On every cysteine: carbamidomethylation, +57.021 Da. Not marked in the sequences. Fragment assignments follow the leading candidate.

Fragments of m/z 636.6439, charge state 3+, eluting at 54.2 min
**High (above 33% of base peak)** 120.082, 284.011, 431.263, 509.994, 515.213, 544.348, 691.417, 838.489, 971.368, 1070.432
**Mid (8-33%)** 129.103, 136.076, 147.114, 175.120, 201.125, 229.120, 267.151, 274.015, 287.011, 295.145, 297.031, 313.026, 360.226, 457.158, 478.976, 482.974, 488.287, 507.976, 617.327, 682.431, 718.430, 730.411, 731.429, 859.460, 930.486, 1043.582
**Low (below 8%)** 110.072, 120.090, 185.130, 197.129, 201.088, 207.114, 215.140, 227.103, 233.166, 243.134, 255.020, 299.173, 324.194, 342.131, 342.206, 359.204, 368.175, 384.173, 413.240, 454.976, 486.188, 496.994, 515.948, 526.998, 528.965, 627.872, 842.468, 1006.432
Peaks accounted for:
110.072: imm H
120.082: imm F
129.103: y1-H2O
147.114: y1
185.130: internal IA
227.103: internal PE
267.151: internal FF-CO
295.145: internal FF
299.173: internal IAN
342.131: internal PED
360.226: y3
368.175: internal HVM
384.173: b3
431.263: y4
457.158: internal PEDD
486.188: b8++
515.213: b4
544.348: y5
691.417: y6
838.489: y7
971.368: b8
1006.432: b9-CH4SO
1070.432: b9
Putative IDs: {"M(+15.99)HVMPEDDVFFIANVK": 0.60, "MHVM(+15.99)PEDDVFFIANVK": 0.40}
Localization is not certain.
Species: Homo sapiens; Measured neutral mass: 1906.910 Da

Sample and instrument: The sample comes from Homo sapiens. Digested with trypsin. Fragmented by HCD.